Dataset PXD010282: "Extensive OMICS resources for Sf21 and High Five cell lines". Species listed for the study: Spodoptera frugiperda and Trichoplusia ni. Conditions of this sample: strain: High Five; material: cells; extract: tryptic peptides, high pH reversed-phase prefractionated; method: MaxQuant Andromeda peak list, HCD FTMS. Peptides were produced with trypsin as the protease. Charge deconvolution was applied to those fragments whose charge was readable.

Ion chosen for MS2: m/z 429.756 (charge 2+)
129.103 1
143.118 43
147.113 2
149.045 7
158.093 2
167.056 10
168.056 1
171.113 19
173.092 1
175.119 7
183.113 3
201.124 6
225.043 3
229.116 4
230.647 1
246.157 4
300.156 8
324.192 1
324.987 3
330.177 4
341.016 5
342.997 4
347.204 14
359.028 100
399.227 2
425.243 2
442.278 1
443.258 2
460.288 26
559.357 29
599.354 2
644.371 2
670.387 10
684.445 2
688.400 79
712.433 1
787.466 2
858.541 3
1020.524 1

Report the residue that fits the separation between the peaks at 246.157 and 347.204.
The residue mass of threonine (T) is 101.048, which matches the gap of 101.047.

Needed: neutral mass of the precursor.
A neutral mass of 857.497 Da follows from (m/z − 1.00728) × 2.

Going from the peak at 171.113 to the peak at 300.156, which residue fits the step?
Gap of 129.043 observed, consistent with residue mass 129.043 for glutamate (E).

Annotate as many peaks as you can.
143.118 = a2 | 158.093 = y1-NH3 | 171.113 = b2 | 173.092 = int(TA) | 175.119 = y1 | 201.124 = int(VE-CO) | 229.116 = int(VE) | 230.647 = y4(2+) | 246.157 = y2 | 300.156 = b3 | 330.177 = y3-NH3 | 347.204 = y3 | 399.227 = b4 | 442.278 = y4-H2O | 443.258 = y4-NH3 | 460.288 = y4 | 559.357 = y5 | 670.387 = y6-H2O | 688.400 = y6 | 787.466 = y7

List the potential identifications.
AVEVLTAR, probability 0.99

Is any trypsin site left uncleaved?
Zero.

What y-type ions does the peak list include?
y1, y2, y3, y4, y5, y6 and y7.